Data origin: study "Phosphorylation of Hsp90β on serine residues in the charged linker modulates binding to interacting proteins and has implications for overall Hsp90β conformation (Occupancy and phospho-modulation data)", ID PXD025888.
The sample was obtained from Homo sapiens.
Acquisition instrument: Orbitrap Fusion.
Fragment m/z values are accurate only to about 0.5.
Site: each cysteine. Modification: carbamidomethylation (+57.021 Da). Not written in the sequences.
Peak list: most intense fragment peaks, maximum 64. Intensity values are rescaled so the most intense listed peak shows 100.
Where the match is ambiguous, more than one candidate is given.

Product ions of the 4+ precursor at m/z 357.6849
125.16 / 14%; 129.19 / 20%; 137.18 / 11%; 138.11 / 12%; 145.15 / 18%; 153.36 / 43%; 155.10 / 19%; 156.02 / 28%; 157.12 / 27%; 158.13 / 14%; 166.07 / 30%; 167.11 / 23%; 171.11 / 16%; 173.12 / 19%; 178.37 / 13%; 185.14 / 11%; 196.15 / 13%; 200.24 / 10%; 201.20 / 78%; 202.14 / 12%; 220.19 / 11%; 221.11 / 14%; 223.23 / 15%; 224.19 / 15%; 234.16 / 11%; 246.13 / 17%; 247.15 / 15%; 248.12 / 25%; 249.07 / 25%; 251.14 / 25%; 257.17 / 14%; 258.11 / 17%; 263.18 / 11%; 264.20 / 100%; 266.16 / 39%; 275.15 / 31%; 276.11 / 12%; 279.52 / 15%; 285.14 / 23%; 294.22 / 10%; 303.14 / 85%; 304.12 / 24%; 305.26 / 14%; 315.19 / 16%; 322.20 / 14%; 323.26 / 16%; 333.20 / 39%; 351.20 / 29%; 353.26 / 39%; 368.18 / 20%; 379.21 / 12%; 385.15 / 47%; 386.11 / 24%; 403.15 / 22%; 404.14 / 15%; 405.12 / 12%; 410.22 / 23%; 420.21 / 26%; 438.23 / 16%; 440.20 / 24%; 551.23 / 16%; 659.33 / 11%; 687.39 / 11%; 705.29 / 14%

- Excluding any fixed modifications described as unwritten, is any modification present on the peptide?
  The answer is yes: a heavy SILAC label on R1.

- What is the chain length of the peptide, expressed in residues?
  Number of residues: 12.

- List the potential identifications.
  {"R(+10)PSSTALHQHHF": 0.99}

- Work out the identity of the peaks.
  264.20 is b2 | 303.14 is y2 | 333.20 is b3-18 | 166.07 is y1 | 351.20 is b3 | 420.21 is b4-18 | 440.20 is y3 | 246.13 is b2-18 | 551.23 is y4-17 | 438.23 is b4 | 705.29 is y5

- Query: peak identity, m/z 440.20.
  m/z 440.20 is due to y3, that is, the last 3 residues (HHF), charge 1+.

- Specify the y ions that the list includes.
  y1, y2, y3 and y5.

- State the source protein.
  LIM domain-containing protein 1 (LIMD1, Q9UGP4), residues 665 to 676.

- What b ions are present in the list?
  b2, b3 and b4.